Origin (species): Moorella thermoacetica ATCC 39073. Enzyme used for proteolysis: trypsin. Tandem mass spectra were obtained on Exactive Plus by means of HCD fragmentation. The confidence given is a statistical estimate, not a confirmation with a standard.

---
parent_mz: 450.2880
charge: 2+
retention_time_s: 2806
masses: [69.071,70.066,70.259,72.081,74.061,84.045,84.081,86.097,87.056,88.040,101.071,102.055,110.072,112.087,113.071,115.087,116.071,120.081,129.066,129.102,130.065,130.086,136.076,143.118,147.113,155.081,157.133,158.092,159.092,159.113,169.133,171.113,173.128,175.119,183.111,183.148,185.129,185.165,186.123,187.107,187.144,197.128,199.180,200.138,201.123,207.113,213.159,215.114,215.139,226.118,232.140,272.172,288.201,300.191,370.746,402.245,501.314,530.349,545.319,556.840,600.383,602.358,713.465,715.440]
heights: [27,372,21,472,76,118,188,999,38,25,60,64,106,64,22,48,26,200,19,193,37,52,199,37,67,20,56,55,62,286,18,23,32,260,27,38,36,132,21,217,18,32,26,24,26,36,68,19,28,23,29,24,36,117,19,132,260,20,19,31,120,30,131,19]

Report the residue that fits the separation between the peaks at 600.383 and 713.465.
The gap is 113.082, which matches leucine or isoleucine (L/I), residue mass 113.084.

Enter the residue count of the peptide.
Length: 9 residues.

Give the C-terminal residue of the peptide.
R = arginine.

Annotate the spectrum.
175.12 -> y1 +R | 232.14 -> y2 +G | 402.25 -> y4 +GL | 501.31 -> y5 +V | 600.38 -> y6 +V | 713.47 -> y7 +L | 187.11 -> b2 +SV | 300.19 -> b3 +L | 158.09 -> y1-17 | 215.11 -> y2-17 | 159.11 -> a2 | 143.12 -> internal GL-28 | 171.11 -> internal GL | 185.17 -> internal VL-28 | 213.16 -> internal VL | 72.08 -> imm(V) | 86.10 -> imm(L/I) | 112.09 -> imm(R-17)

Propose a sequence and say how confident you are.
SVLVVGLGR - 99%

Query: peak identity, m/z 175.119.
At m/z 175.119: y1, corresponding to the last residue (R), charge 1+.

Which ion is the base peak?
What appears at m/z 86.097 is imm(L/I), namely the immonium ion of leucine or isoleucine.